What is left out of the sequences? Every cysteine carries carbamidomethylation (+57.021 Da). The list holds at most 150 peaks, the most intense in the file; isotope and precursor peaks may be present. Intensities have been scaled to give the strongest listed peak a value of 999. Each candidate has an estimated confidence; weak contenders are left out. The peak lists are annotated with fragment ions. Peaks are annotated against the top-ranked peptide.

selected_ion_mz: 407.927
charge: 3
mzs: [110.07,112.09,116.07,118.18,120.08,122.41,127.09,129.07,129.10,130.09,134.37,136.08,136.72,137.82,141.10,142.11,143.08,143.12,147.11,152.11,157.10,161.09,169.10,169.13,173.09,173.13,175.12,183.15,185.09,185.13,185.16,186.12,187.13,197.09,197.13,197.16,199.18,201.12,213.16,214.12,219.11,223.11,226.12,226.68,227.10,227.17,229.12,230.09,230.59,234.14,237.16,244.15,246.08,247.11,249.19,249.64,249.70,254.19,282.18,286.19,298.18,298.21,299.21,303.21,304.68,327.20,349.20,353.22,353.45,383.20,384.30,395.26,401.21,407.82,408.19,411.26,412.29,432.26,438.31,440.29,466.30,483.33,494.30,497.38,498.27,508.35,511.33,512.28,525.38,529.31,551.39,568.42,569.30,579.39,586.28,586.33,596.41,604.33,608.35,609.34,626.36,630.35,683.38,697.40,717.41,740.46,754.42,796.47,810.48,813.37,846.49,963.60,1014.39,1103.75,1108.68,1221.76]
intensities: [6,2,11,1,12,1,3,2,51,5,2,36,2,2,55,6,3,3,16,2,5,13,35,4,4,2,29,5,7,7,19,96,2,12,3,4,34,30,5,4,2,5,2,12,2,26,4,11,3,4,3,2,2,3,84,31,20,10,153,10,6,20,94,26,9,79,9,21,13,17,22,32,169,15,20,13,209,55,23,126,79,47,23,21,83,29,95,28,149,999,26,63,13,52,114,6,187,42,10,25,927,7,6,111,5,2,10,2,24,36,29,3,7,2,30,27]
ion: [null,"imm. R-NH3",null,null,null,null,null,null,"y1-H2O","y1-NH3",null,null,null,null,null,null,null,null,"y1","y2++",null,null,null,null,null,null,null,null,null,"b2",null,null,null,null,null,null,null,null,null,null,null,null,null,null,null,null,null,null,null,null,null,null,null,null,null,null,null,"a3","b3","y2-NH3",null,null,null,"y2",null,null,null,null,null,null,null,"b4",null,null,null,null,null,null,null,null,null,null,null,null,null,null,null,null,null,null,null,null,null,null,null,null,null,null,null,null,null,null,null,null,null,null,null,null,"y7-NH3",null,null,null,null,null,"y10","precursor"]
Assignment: LAPLTTPKPRK
Confidence: very likely
Formula: C56H100N16O14
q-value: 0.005
Source protein: Specifically androgen-regulated gene protein (SARG, Q9BW04)
Observed mass: 1220.759 Da
Stretches of unproven order: T5-P9

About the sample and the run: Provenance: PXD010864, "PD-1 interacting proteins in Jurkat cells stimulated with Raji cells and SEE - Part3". Species of origin: Homo sapiens. Experimental condition: strain: Jurkat T cells with Raji B cells; material: cell lysate; extract: Strep-Tactin affinity purification of PD-1 complexes. For digestion, trypsin was used. The mass spectrometer used for acquisition was Orbitrap Fusion Lumos. The peak lists were processed by MaxQuant, which moves fragments of known charge to their 1+ m/z.